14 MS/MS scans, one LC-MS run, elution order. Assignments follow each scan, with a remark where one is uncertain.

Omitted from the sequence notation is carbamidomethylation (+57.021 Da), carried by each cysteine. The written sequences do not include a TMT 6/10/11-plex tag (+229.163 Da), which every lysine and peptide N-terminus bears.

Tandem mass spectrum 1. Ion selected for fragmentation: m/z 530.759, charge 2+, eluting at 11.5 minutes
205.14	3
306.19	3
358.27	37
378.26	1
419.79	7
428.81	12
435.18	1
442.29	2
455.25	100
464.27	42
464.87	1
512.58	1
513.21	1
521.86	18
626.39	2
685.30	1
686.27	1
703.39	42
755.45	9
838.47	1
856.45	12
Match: QPGNETAD (very strong)
Protein match: Prefoldin subunit 3 (VBP1, P61758) | Termini: one end was not made by the enzyme
Peak identities: 455.25 is b2; 703.39 is y7; 358.27 is b1; 521.86 is precursor-H2O(2+); 856.45 is b6; 755.45 is b5; 205.14 is y2; 306.19 is y3; 626.39 is b4; 685.30 is y7-H2O; 838.47 is b6-H2O

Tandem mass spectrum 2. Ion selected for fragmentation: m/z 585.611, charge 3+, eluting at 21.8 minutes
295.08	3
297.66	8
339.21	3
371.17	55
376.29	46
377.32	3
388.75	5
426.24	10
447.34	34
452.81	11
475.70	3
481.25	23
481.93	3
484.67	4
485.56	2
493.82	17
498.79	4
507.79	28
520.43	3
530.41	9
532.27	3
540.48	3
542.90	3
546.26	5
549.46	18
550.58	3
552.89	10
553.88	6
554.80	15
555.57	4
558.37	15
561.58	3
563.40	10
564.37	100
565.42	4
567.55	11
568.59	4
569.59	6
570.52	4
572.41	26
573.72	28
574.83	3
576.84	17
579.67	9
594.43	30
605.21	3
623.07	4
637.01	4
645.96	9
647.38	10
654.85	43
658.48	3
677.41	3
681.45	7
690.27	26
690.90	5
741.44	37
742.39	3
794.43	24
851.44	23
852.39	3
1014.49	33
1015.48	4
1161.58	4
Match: DNSTM[Oxidation]GYMM[Dioxidation]AK (moderate); or DNSTM[Oxidation]GYM[Dioxidation]MAK (very weak)
Peak identities, taking the likeliest candidate: 564.37 is b8-H2O(2+); 371.17 is y4(2+); 376.29 is y1; 654.85 is b9(2+); 741.44 is y4; 447.34 is y2; 1014.49 is b7; 507.79 is b7(2+); 573.72 is b8(2+); 690.27 is b10(2+); 794.43 is b5; 481.25 is y6(2+); 851.44 is b6; 554.80 is y7(2+); 452.81 is y5(2+); 647.38 is b4; 426.24 is b6(2+); 645.96 is b9-H2O(2+); 579.67 is precursor-H2O(3+); 681.45 is b10-H2O(2+); 388.75 is b5-H2O(2+); 1015.48 is b7 iso1; 498.79 is b7-H2O(2+); 742.39 is y4 iso1; 852.39 is b6 iso1; 377.32 is y1 iso1

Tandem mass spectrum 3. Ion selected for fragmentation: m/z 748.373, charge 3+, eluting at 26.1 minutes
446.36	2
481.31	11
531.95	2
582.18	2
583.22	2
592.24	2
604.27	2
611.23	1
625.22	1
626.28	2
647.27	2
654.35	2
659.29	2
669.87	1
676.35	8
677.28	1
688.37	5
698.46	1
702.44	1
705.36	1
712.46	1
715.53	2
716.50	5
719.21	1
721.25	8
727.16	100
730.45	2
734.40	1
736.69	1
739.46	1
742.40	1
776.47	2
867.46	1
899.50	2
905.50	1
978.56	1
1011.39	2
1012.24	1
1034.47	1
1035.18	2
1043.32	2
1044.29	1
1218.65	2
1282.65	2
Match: KMQDTM[Oxidation]EENSESALR (strong)
Protein match: Tyrosine-protein phosphatase non-receptor type 2 (PTPN2, P17706) | Termini: one end was not made by the enzyme
Peak identities: 481.31 is b4(2+); 1282.65 is y11

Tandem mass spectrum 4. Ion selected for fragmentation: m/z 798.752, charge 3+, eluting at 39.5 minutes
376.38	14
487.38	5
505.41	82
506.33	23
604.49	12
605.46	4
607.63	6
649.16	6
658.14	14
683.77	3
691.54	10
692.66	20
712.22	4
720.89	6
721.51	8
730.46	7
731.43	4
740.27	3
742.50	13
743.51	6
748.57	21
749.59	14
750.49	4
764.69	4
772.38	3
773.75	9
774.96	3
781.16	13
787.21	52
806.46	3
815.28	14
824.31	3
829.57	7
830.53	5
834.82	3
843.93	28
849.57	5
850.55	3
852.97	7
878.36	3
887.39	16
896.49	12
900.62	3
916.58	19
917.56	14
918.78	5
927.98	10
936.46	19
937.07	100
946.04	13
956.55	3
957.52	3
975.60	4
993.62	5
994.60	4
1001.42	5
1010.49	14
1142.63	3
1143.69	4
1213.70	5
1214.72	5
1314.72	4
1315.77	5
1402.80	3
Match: PTQSVSSPEATSGSTGSVEK (very strong)
Protein match: Histone-lysine N-methyltransferase NSD3 (NSD3, Q9BZ95)
Peak identities: 505.41 is y2; 506.33 is y2 iso1; 748.57 is y5; 692.66 is b12-H2O(2+); 936.46 is y7 or b18-H2O(2+); 916.58 is b7; 815.28 is b15-H2O(2+); 917.56 is b7 iso1; 658.14 is b11(2+); 376.38 is y1; 1010.49 is b19(2+); 742.50 is b5; 604.49 is y3; 691.54 is y4; 773.75 is b14(2+); 829.57 is b6; 743.51 is b5 iso1; 607.63 is b10(2+); 1213.70 is b10; 1214.72 is b10 iso1; 487.38 is y2-H2O; 993.62 is y8; 849.57 is y6; 605.46 is y3 iso1; 1314.72 is b11; 1142.63 is b9; 850.55 is y6 iso1

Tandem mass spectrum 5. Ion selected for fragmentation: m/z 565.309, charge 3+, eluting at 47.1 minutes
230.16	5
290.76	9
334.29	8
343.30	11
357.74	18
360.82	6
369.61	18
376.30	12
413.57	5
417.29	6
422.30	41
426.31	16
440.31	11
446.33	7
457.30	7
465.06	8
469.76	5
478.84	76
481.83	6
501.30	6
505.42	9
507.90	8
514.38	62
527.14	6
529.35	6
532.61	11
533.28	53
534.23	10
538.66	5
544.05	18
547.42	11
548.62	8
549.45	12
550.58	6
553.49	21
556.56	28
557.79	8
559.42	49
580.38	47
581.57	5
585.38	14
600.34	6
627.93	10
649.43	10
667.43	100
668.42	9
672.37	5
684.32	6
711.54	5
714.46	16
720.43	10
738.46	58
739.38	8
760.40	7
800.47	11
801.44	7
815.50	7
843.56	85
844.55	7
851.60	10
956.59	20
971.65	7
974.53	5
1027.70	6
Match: INQEELASGT[Dehydrated]PPAR (strong)
Protein match: FYN-binding protein 1 (FYB1, O15117)
Peak identities: 667.43 is y7; 843.56 is b5; 478.84 is b6(2+); 514.38 is b7(2+); 738.46 is y8; 559.42 is precursor-H2O(3+); 580.38 is y6; 422.30 is y4-H2O; 956.59 is b6; 357.74 is b4(2+); 426.31 is y9(2+); 714.46 is b4; 585.38 is b3; 343.30 is y3 or b1; 440.31 is y4; 851.60 is y9; 649.43 is y7-H2O; 720.43 is y8-H2O; 627.93 is b10(2+); 668.42 is y7 iso1; 290.76 is y6(2+); 505.42 is b7-H2O(2+) or y5-H2O; 739.38 is y8 iso1; 334.29 is y7(2+); 760.40 is b13(2+); 457.30 is b2; 815.50 is a5; 844.55 is b5 iso1; 360.82 is y8-H2O(2+); 417.29 is y9-H2O(2+); 481.83 is y10-H2O(2+); 1027.70 is b7; 581.57 is y6 iso1

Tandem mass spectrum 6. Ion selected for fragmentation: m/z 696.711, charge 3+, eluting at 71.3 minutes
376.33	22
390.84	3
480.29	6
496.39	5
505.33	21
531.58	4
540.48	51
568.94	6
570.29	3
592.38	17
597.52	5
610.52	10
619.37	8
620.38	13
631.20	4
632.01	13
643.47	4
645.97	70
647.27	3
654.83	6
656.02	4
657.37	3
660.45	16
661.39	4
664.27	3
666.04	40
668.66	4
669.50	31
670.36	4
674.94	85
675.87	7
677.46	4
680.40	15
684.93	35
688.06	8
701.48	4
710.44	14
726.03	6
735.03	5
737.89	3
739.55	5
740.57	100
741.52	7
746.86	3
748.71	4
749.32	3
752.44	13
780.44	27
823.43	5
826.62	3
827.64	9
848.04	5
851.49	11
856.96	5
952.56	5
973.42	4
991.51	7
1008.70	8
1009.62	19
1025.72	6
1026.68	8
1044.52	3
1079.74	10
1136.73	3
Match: QVLVAPGNAGTACS[Formyl]EK (strong)
Protein match: Trifunctional purine biosynthetic protein adenosine-3 (GART, P22102)
Peak identities: 740.57 is b5; 674.94 is y11(2+); 645.97 is b12-H2O(2+); 540.48 is b9(2+); 666.04 is y11-H2O(2+); 669.50 is b4; 780.44 is y4; 376.33 is y1; 1009.62 is y7; 710.44 is y12(2+); 620.38 is y3; 851.49 is y5; 1079.74 is b9; 610.52 is b11-H2O(2+); 619.37 is b11(2+); 1008.70 is b8; 991.51 is y7-H2O; 741.52 is b5 iso1; 568.94 is b10(2+); 848.04 is b15-H2O(2+); 952.56 is y6; 735.03 is b13(2+); 670.36 is b4 iso1; 1136.73 is b10

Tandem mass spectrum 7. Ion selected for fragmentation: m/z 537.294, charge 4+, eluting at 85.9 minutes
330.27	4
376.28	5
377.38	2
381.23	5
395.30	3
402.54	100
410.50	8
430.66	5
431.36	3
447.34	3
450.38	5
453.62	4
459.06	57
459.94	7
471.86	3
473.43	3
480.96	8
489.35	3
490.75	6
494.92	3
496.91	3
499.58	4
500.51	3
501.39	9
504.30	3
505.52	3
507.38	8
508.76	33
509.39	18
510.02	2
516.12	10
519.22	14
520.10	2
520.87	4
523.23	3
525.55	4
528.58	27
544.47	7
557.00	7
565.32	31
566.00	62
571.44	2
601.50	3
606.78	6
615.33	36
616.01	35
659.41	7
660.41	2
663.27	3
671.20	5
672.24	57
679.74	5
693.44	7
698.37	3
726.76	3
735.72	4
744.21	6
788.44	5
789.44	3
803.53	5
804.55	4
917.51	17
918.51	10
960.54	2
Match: SNLDEEVNVIPPHTPVR picked at isotope +1 (very strong)
Protein match: Retinoblastoma-associated protein (RB1, P06400)
Peak identities: 402.54 is y7(2+); 672.24 is b10(2+); 459.06 is y8(2+); 615.33 is b9(2+) or y11(2+); 508.76 is y9(2+); 565.32 is y10(2+); 917.51 is b6; 918.51 is b6 iso1; 410.50 is y11(3+); 659.41 is b4; 544.47 is b3; 803.53 is y7; 788.44 is b5; 789.44 is b5 iso1; 431.36 is b2; 660.41 is b4 iso1

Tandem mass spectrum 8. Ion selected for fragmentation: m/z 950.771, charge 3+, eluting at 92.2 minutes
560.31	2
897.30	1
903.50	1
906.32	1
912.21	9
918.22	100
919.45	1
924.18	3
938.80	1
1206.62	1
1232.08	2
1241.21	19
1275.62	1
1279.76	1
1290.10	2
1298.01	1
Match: ASATCSSATAAASSGLEEWTSRS[Phospho]PR (very weak); or ASATCS[Phospho]SATAAASSGLEEWTSRSPR (very weak); or ASATCSS[Phospho]ATAAASSGLEEWTSRSPR (very weak)
Peak identities, taking the likeliest candidate: 918.22 is precursor-H3PO4(3+); 1241.21 is b23-H3PO4(2+)

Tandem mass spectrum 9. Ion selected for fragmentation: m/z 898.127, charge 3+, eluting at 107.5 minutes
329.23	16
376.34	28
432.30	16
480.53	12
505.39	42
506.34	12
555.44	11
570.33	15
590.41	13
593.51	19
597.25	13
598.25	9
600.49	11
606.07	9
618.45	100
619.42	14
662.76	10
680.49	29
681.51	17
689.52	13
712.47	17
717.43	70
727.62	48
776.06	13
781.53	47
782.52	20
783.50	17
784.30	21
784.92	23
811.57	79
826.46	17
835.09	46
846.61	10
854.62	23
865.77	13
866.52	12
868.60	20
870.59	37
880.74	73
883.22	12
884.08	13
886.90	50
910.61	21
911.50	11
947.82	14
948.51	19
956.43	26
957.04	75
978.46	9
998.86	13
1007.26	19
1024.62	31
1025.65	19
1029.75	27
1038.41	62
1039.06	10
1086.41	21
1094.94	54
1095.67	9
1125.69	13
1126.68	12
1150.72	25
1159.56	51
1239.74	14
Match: LHISPSNMTNQ[Deamidated]NTNEYLEK (weak); or LHISPSNMTN[Deamidated]QNTNEYLEK (very weak); or LHISPSN[Deamidated]MTNQNTNEYLEK (very weak)
Protein match: Histone deacetylase 1 (HDAC1, Q13547)
Peak identities, taking the likeliest candidate: 618.45 is y3; 1038.41 is b16(2+); 1094.94 is b17(2+); 727.62 is b11(2+); 781.53 is y4; 835.09 is b13(2+); 505.39 is y2; 1024.62 is y6; 680.49 is b4; 376.34 is y1; 956.43 is b15(2+); 910.61 is y5; 782.52 is y4 iso1; 593.51 is b3; 1007.26 is y15(2+); 1025.65 is y6 iso1; 681.51 is b4 iso1; 1239.74 is y8; 619.42 is y3 iso1; 1125.69 is y7; 506.34 is y2 iso1; 600.49 is y3-H2O; 555.44 is b8(2+); 911.50 is y5 iso1; 846.61 is b6-H2O; 606.07 is b9(2+)

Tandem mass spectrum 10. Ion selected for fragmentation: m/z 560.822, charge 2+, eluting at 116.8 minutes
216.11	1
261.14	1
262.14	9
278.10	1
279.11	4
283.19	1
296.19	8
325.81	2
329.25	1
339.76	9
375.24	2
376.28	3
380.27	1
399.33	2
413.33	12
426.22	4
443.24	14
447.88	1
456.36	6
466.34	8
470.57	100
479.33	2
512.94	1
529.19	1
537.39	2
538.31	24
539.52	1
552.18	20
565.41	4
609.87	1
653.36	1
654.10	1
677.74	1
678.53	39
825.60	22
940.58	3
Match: VHVIFNY (very strong)
Protein match: Calreticulin (CALR, P27797) | Termini: one end was not made by the enzyme
Peak identities: 470.57 is b6(2+); 678.53 is b4; 538.31 is y4-H2O; 825.60 is b5; 552.18 is precursor-H2O(2+); 443.24 is y3; 413.33 is b5(2+); 339.76 is b4(2+); 296.19 is y2; 466.34 is b2; 565.41 is b3; 426.22 is y3-NH3; 279.11 is y2-NH3; 537.39 is a3; 329.25 is b1

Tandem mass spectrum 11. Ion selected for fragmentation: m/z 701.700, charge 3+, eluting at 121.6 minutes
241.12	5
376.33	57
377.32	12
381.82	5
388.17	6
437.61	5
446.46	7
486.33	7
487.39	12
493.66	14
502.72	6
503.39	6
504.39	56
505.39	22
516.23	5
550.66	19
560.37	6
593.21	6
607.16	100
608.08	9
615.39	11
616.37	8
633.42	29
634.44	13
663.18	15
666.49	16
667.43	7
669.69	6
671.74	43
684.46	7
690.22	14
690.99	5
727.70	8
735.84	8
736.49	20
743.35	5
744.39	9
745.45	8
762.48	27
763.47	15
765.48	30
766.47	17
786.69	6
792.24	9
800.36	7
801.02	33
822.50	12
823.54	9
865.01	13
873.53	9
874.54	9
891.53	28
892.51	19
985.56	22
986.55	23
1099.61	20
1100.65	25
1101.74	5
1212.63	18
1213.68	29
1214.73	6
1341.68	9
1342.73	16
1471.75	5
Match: LCYVGYNIEQ[Deamidated]EQK (strong)
Protein match: Actin-related protein 2 (ACTR2, P61160)
Peak identities: 607.16 is b8(2+); 376.33 is y1; 504.39 is y2; 671.74 is b9(2+); 801.02 is y11(2+); 765.48 is b4; 633.42 is y3; 891.53 is y5; 762.48 is y4; 1100.65 is y7-H2O; 986.55 is y6-H2O; 985.56 is b6; 505.39 is y2 iso1; 1099.61 is b7; 892.51 is y5 iso1; 1212.63 is b8; 766.47 is b4 iso1; 666.49 is b3; 763.47 is y4 iso1; 634.44 is y3 iso1; 377.32 is y1 iso1; 822.50 is b5; 487.39 is y2-NH3; 615.39 is y3-H2O; 874.54 is y5-NH3; 744.39 is y4-H2O; 1341.68 is b9; 873.53 is y5-H2O; 735.84 is b10(2+); 667.43 is b3 iso1; 800.36 is b11(2+); 446.46 is y5(2+); 502.72 is y6(2+); 503.39 is b2; 1101.74 is y7-H2O iso1; 381.82 is y4(2+)

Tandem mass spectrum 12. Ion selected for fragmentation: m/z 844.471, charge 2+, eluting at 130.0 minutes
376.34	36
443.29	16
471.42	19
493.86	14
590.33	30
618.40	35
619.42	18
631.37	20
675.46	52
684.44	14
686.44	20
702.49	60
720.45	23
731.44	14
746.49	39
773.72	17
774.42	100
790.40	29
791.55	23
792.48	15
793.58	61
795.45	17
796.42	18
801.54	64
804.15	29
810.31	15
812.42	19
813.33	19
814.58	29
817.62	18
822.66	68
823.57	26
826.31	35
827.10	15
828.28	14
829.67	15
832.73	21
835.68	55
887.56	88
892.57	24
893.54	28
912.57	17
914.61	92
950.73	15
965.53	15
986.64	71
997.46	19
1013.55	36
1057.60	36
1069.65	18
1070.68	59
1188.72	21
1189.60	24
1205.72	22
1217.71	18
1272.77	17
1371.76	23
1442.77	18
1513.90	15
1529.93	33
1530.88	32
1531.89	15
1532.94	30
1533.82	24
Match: N[Ammonia-loss]GSFGVLVATNVAAR (moderate)
Peak identities: 774.42 is b6; 914.61 is y9; 887.56 is b7; 986.64 is b8; 801.54 is y8; 702.49 is y7; 1070.68 is y11; 835.68 is precursor-H2O(2+); 675.46 is b5; 746.49 is a6; 1057.60 is b9; 1013.55 is y10; 618.40 is b4; 1371.76 is b12; 631.37 is y6; 471.42 is b3; 1442.77 is b13; 619.42 is b4 iso1; 1217.71 is y12; 1272.77 is b11; 443.29 is a3; 1513.90 is b14; 684.44 is y7-H2O

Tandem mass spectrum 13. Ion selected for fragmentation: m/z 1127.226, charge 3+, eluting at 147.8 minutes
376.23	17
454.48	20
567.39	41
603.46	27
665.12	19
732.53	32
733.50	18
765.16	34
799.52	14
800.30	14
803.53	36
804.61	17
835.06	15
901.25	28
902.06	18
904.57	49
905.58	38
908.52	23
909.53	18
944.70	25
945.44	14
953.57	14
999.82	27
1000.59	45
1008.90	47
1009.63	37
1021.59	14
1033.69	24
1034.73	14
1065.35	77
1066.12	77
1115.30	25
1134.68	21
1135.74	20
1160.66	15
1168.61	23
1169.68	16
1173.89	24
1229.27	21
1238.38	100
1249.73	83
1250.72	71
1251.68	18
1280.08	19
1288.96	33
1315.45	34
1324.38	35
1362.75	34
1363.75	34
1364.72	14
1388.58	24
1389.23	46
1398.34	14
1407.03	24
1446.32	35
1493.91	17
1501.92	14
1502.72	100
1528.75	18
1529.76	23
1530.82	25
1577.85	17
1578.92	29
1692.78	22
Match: SHLPEDLFCAESAN[Deamidated]SQIDTETAENLK picked at isotope +1 (moderate); or SHLPEDLFCAESANSQIDTETAENLK picked at isotope +2 (very weak); or SHLPEDLFCAESANSQ[Deamidated]IDTETAENLK picked at isotope +1 (very weak)
Protein match: Zinc finger protein Rlf (RLF, Q13129)
Peak identities, taking the likeliest candidate: 1238.38 is b20(2+); 1249.73 is y9; 1065.35 is b17(2+); 1250.72 is y9 iso1; 904.57 is y6; 1008.90 is b16(2+); 567.39 is b3; 803.53 is y5; 1324.38 is b22(2+); 765.16 is b11(2+); 1363.75 is y10 iso1; 1362.75 is y10; 1288.96 is b21(2+); 732.53 is y4; 603.46 is y3; 1388.58 is b23(2+); 1173.89 is b19(2+); 1033.69 is y7; 1407.03 is y23(2+); 908.52 is b6; 1168.61 is b8; 1692.78 is y13; 1134.68 is y8; 1229.27 is b20-H2O(2+); 1280.08 is b21-NH3(2+) or b21-H2O(2+); 665.12 is b9(2+); 733.50 is y4 iso1; 1528.75 is b11; 1577.85 is y12; 376.23 is y1; 804.61 is y5 iso1; 1169.68 is b8 iso1; 835.06 is b13-H2O(2+); 1021.59 is b7; 1034.73 is y7 iso1

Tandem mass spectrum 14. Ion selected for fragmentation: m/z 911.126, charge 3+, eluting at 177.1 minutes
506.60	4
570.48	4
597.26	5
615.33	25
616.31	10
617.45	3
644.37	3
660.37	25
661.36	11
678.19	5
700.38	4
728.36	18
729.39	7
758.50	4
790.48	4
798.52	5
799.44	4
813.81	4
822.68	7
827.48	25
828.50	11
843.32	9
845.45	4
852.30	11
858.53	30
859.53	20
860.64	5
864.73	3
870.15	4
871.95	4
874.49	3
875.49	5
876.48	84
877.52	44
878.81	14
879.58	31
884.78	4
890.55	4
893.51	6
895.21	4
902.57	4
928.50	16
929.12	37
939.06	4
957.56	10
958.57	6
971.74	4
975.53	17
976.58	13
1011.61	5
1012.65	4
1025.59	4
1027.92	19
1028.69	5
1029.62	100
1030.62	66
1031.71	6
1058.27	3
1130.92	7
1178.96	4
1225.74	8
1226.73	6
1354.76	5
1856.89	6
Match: VENGEGTIPVESSDIVPTW[Dioxidation]DGIR (very weak)
Peak identities: 1029.62 is b8; 876.48 is y7; 1030.62 is b8 iso1; 877.52 is y7 iso1; 858.53 is y7-H2O; 660.37 is y5-H2O; 859.53 is y7-H2O iso1; 1027.92 is b18(2+); 975.53 is y8; 928.50 is b16(2+); 878.81 is b15(2+); 976.58 is y8 iso1; 661.36 is y5-H2O iso1; 852.30 is y15(2+); 957.56 is y8-H2O; 843.32 is y15-H2O(2+) or y15-NH3(2+); 1225.74 is b10; 822.68 is b14(2+); 1226.73 is b10 iso1; 1011.61 is b8-H2O; 798.52 is b6-NH3; 1354.76 is b11; 870.15 is b15-H2O(2+); 758.50 is b5

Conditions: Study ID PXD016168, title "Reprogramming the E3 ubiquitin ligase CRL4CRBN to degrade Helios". Taxon: Homo sapiens. Recorded for this sample: run type: fraction series; strain: Jurkat; material: cells; health: T-cell acute lymphoblastic leukemia cell line; time: 4 hours; tmt channels: vehicle (DMSO) x3, ALV1 1 µM, ALV2 1 µM; fraction: 15. Digestion was done with trypsin. MS/MS on Orbitrap Fusion Lumos, fragmentation by CID. Fragment masses are of low resolution, good to about 0.5 m/z.